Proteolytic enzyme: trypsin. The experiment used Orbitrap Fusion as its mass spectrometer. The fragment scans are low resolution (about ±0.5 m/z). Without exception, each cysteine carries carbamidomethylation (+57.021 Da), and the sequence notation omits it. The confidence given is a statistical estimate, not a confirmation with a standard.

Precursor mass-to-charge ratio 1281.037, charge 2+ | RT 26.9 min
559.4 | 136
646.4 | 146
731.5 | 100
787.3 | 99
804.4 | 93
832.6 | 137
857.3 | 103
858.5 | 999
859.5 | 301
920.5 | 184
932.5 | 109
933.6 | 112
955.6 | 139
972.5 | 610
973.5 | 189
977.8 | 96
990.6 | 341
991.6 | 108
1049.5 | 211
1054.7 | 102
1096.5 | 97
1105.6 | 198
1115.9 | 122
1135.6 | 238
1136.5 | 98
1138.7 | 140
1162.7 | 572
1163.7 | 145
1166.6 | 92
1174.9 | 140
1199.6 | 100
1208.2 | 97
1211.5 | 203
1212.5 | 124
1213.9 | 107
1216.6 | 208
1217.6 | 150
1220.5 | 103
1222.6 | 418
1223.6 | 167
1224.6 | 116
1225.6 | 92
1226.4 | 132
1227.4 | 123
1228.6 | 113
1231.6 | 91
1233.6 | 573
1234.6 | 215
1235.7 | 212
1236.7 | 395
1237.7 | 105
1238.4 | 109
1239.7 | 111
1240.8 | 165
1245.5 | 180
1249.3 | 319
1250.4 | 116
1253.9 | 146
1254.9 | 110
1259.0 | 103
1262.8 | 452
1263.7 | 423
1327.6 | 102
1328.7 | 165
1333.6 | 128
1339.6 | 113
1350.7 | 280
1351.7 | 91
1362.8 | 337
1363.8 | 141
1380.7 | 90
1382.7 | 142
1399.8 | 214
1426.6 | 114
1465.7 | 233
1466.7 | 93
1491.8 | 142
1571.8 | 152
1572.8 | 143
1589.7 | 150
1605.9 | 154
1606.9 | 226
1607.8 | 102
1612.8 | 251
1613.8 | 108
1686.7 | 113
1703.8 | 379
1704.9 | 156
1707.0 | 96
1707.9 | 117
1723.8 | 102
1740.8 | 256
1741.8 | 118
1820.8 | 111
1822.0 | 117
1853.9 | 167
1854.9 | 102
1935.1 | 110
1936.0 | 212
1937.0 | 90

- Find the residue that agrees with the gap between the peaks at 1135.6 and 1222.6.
  Measured gap 87.0 versus residue mass 87.0: a match to serine (S).

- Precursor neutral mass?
  2560.059 Da; that is (m/z − 1.00728) times 2.

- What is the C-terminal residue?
  Arginine (R)

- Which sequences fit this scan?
  NGNYCVLQM(ox)DQSYNPDENEVR (very high)

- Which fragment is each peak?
  646.4 → y5
804.4 → b7-NH3
858.5 → y7
859.5 → y7 isotope
932.5 → b8-NH3
972.5 → y8
973.5 → y8 isotope
1096.5 → b9
1135.6 → y9
1136.5 → y9 isotope
1138.7 → y18^2+
1211.5 → b10
1212.5 → b10 isotope
1222.6 → y10
1223.6 → y10 isotope
1333.6 → y11-NH3
1339.6 → b11
1350.7 → y11
1351.7 → y11 isotope
1426.6 → b12
1465.7 → y12
1466.7 → y12 isotope
1589.7 → b13
1612.8 → y13
1613.8 → y13 isotope
1686.7 → b14-NH3
1703.8 → b14
1704.9 → b14 isotope
1723.8 → y14-NH3
1740.8 → y14
1741.8 → y14 isotope
1853.9 → y15
1854.9 → y15 isotope

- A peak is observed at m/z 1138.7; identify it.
  That peak, m/z 1138.7, is y18^2+: the last 18 residues (YCVLQMDQSYNPDENEVR), charge 2+.